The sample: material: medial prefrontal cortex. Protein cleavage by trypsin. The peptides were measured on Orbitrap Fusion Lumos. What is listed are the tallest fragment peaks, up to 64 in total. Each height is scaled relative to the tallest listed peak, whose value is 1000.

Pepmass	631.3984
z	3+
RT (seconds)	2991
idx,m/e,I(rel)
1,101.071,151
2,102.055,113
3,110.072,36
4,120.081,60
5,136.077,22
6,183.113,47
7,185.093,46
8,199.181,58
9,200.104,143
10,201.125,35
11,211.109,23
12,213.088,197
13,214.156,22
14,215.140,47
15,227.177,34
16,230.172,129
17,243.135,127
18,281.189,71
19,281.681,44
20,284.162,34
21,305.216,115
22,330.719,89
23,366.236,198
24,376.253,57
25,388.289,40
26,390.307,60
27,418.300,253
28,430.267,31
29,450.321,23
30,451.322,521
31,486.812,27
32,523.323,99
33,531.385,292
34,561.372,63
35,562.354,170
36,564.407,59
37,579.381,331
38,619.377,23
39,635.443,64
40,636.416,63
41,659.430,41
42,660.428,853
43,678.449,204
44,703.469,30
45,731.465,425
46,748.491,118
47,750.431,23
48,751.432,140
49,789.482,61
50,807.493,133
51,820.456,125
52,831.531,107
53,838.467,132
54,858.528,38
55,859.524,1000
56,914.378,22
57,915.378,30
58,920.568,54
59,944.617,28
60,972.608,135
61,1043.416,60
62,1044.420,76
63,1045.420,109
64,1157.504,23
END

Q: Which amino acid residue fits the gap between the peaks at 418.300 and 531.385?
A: Gap of 113.085 observed, consistent with residue mass 113.084 for leucine or isoleucine (L/I).

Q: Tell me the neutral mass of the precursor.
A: Mass (neutral) 1891.173 Da, computed as (m/z − 1.00728) × 3.

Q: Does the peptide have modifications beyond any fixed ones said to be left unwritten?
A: Modified: yes (a TMTpro tag on the N-terminus and a TMTpro tag on K11).

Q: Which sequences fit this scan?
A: [TMTpro]-LLEAQILEVQK[TMTpro]
Estimated confidence: 0.99

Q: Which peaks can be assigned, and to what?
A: imm(Q) at 101.071, imm(E) at 102.055, IL-CO internal at 199.181, AQ internal at 200.104, LE-CO internal at 215.140, IL internal at 227.177, LE internal at 243.135, y2-NH3^2 at 281.681, intact tag at 305.216, a1 at 390.307, b1 at 418.300, y1 at 451.322, b2 at 531.385, y2-H2O at 561.372, y2-NH3 at 562.354, y2 at 579.381, b3 at 660.428, y3 at 678.449, a4 at 703.469, b4 at 731.465, y4-H2O at 789.482, y4 at 807.493, a5 at 831.531, b5 at 859.524, a6 at 944.617, b6 at 972.608

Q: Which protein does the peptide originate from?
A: GRIP and coiled-coil domain-containing protein 2 (Gcc2, Q8CHG3), residues 1076 to 1086.

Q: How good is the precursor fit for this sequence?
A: Referenced to the computed m/z of 631.3953, the error is +5.0 ppm.